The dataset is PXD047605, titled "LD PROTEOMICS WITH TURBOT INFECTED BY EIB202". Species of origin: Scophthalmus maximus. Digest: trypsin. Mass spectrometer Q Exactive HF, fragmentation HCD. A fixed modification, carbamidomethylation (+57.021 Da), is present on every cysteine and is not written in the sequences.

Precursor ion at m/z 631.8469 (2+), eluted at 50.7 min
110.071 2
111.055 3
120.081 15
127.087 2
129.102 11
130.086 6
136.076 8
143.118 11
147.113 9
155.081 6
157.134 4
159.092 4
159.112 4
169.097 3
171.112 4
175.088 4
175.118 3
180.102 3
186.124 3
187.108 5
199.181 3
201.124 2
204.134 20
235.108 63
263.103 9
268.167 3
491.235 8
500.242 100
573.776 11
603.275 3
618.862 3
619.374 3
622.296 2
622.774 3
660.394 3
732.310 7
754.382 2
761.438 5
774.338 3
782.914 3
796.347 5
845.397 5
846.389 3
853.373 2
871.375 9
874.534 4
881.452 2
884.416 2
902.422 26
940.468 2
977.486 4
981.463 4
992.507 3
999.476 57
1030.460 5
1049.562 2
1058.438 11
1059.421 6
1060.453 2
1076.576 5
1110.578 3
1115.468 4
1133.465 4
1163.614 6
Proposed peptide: VSN[Deamidated]SLTALLSEK [80%]
Interpreted peaks: 129.102 (y1-18); 130.086 (y1-17); 147.113 (y1); 159.112 (a2); 169.097 (b2-18); 187.108 (b2); 660.394 (y6); 761.438 (y7); 874.534 (y8); 1076.576 (y10); 1163.614 (y11)